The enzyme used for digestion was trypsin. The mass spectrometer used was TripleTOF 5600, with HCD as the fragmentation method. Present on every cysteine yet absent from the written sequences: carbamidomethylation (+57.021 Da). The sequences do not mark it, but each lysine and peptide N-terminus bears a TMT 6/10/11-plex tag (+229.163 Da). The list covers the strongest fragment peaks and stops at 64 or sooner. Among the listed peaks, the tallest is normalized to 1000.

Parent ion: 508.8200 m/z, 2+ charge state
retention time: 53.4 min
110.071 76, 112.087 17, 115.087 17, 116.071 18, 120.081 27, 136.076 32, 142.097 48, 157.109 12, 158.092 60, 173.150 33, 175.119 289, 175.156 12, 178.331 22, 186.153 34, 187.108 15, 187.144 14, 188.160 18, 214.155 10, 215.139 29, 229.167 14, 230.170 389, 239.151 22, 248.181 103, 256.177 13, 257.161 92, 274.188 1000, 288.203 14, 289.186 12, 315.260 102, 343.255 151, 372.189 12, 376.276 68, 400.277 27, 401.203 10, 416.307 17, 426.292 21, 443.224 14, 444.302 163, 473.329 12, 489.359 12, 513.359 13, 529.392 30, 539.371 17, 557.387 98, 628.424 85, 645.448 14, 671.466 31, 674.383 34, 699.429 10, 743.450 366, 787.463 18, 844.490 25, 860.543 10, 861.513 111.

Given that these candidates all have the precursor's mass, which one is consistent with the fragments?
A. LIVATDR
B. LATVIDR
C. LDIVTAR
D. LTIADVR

LTIADVR, labeled D.

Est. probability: 99%
Ions assigned: 112.09 [Imm-R-NH3]; 157.11 [y1-H2O]; 158.09 [y1-NH3]; 175.12 [y1]; 187.14 [internal-TI-CO]; 215.14 [internal-TI]; 230.17 [cleaved tag]; 256.18 [y2-H2O]; 257.16 [y2-NH3]; 274.19 [y2]; 315.26 [a1]; 343.26 [b1]; 372.19 [y3-NH3]; 401.20 [internal-TIAD]; 416.31 [a2]; 426.29 [b2-H2O]; 443.22 [y4-NH3]; 444.30 [b2]; 529.39 [a3]; 539.37 [b3-H2O]; 557.39 [b3]; 628.42 [b4]; 674.38 [y6]; 743.45 [b5]